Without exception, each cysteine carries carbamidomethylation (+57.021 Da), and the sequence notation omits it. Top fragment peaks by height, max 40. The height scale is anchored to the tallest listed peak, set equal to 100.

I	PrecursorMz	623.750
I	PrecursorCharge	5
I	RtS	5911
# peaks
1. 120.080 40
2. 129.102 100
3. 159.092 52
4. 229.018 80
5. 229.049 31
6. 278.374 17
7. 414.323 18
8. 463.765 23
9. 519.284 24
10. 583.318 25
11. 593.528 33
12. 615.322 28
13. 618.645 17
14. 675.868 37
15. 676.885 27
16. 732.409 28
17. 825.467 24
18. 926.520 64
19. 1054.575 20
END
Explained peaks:
926.52 y8
463.77 y8^2+
1054.58 y9
676.89 y12^2+
675.87 b13^2+
732.41 b14^2+
825.47 b15^2+
519.28 y9-17^2+
583.32 y10-17^2+
159.09 immonium W
Candidates, best first: {"KARDIPVVIDADGLWLVAQQPALIHGYR": 0.60}
Observed mass: 3113.714 Da

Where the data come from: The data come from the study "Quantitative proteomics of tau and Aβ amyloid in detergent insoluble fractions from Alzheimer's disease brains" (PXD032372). The sample analysed here came from Homo sapiens. Recorded for this sample: material: frontal cortex; clinical group: Alzheimer's disease. The peptides come from proteins digested with Lys-N. MS/MS on Orbitrap Eclipse, fragmentation by HCD.